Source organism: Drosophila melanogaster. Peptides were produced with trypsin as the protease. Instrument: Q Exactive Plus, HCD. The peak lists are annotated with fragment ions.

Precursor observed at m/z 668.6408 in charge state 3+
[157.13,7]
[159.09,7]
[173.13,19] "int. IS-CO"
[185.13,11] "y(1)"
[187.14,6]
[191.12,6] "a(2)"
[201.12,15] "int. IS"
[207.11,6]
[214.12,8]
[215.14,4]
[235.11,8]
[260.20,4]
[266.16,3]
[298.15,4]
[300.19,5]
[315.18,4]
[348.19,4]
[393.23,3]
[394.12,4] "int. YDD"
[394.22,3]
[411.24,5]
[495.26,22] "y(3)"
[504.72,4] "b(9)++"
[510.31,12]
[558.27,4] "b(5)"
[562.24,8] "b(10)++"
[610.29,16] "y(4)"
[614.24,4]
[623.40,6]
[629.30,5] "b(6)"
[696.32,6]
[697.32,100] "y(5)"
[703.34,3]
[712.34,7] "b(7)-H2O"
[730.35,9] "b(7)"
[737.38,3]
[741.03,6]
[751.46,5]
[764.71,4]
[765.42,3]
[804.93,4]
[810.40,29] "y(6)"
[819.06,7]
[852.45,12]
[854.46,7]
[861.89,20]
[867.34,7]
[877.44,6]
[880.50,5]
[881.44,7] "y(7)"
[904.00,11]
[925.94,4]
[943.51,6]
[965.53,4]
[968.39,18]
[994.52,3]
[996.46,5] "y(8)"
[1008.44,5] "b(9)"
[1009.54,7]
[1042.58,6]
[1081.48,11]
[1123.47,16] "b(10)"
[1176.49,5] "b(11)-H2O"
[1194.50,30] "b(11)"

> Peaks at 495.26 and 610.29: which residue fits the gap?
The residue mass of aspartate (D) is 115.03, which matches the gap of 115.03.

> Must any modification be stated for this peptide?
Yes, as follows: a heavy SILAC label on R17.

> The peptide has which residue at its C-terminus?
Arginine, written R.

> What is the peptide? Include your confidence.
1. AFTHTATYDDAISDYFR(+10.01) - very high

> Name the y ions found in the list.
y1, y3, y4, y5, y6, y7 and y8.

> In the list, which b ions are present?
b5, b6, b7, b9, b10 and b11.

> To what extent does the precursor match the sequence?
Error in ppm: +3.5 (calculated m/z 668.6385).

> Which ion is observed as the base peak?
The signal at m/z 697.32 is annotated y(5): the last 5 residues (SDYFR), charge 1+.